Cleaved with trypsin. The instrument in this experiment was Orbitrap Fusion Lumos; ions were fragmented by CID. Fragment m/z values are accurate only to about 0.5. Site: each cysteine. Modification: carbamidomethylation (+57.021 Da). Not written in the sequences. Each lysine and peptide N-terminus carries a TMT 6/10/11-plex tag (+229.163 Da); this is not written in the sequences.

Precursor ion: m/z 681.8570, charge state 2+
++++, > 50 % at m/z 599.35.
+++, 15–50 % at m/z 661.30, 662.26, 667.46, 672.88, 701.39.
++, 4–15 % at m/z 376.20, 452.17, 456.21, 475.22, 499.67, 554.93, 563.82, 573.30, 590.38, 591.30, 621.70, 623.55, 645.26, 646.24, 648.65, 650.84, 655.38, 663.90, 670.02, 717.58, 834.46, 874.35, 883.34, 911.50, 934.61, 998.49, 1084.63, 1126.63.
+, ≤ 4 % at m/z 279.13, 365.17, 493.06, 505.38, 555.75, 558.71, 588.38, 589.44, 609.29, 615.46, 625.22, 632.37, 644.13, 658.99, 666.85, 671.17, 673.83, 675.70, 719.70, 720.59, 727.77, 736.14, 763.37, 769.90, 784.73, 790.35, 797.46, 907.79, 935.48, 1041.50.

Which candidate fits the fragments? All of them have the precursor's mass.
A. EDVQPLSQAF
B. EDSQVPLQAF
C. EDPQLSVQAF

Option A. b and y ions that find a matching peak: 9 for A, 3 for B and 4 for C.

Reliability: 0.99
Matched peaks:
m/z 701.39: b(4)
m/z 662.26: y(6)
m/z 672.88: precursor-H2O^2
m/z 456.21: b(2)-H2O
m/z 998.49: b(7)
m/z 911.50: b(6)
m/z 573.30: b(3)
m/z 645.26: y(6)-NH3
m/z 452.17: y(4)
m/z 1126.63: b(8)
m/z 790.35: y(7)
m/z 365.17: y(3)